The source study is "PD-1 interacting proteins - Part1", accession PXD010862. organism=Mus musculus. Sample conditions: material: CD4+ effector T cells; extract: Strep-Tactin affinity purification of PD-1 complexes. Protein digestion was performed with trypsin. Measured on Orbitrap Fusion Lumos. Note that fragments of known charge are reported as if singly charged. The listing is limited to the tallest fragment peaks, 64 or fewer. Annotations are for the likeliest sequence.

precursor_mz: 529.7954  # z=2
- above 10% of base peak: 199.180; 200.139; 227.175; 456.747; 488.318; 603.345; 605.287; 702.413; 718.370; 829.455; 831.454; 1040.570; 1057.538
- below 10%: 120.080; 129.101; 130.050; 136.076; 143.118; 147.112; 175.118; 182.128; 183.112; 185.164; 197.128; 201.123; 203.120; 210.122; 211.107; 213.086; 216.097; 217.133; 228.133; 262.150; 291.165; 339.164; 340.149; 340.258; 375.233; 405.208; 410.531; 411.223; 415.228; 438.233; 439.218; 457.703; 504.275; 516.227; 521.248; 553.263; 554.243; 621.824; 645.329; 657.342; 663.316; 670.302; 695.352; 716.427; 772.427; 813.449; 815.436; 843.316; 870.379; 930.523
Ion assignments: y1+ +R 175.118 | y2+ +S 262.150 | y3+ +L 375.233 | y4+ +L 488.318 | y5+ +D 603.345 | y6+ +V 702.413 | y7+ +E 831.454 | y8+ +V 930.523 | b2+ +QV 228.133 | y7-H2O+ 813.449 | b2-H2O+ 210.122 | b2-NH3+ 211.107 | b3-H2O+ 339.164 | b3-NH3+ 340.149 | b4-H2O+ 438.233 | b4-NH3+ 439.218 | b5-H2O+ 553.263 | b5-NH3+ 554.243 | a2+ 200.139
Peptide: QVEVDLLSR
Assignment confidence: 0.99
Modified residues: none; Chemical formula: C45H79N13O16; Calculated mass: 1057.5768 Da; Precursor mass error: -0.5 ppm; Bonds covered: 8 of 8; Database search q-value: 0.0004; Precursor neutral mass: 1057.576 Da